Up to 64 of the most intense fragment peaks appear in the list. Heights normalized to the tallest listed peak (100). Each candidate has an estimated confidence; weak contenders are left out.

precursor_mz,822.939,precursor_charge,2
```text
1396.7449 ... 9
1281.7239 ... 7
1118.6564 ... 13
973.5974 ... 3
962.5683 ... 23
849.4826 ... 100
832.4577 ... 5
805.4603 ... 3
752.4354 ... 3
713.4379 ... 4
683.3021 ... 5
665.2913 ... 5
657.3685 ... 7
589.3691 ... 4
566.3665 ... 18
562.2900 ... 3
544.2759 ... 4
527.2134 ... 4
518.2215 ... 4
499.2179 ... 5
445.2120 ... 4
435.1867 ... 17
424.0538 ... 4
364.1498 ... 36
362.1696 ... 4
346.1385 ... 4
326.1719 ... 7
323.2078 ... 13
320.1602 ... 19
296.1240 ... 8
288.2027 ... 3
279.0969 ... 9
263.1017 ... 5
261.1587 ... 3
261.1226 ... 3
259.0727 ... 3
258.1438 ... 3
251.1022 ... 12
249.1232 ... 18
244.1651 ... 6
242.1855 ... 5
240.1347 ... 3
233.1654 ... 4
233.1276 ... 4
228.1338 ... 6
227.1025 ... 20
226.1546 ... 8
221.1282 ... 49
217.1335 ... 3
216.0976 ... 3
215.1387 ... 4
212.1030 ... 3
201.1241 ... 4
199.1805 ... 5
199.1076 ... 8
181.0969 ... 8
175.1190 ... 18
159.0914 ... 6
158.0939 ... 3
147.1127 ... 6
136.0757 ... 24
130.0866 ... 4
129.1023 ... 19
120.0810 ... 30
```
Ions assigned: {"y1 +R": 175.1190, "y2 +L": 288.2027, "y5 +TTV": 589.3691, "y6 +Y": 752.4354, "y7 +P": 849.4826, "y8 +I": 962.5683, "y9 +K[+27.9949]": 1118.6564, "y10 +Y": 1281.7239, "y11 +D": 1396.7449, "b2 +TF": 249.1232, "b3 +D": 364.1498, "b4 +Y": 527.2134, "b5 +K[+27.9949]": 683.3021, "y1-NH3": 158.0939, "y7-NH3": 832.4577, "b3-H2O": 346.1385, "b5-H2O": 665.2913, "a2": 221.1282, "a4": 499.2179, "TV internal": 201.1241, "PY-CO internal": 233.1276, "DY-CO internal": 251.1022, "PY internal": 261.1226, "FD internal": 263.1017, "DY internal": 279.0969, "YK[+27.9949] internal": 320.1602, "PYT internal": 362.1696, "DYK[+27.9949] internal": 435.1867, "PYTTV internal": 562.2900, "immonium F": 120.0810, "immonium Y": 136.0757}
Assignment: TFDYK[+27.9949]IPYTTVLR (90%)
Mods: formylation on K5 | Chemical formula: C78H117N17O22 | Calculated mass: 1643.8559 Da | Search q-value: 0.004 | Organism: Mus musculus | Stretches of unproven order: T1-F2, T9-V11

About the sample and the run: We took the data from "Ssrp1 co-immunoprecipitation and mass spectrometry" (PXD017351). The sample derives from Mus musculus. Recorded for this sample: strain: E14 embryonic stem cells; material: cells; treatment: bait: 3HA-Ssrp1; extract: anti-HA immunoprecipitation. Digestion enzyme: trypsin. MS2 spectra: HCD, acquired on Q Exactive.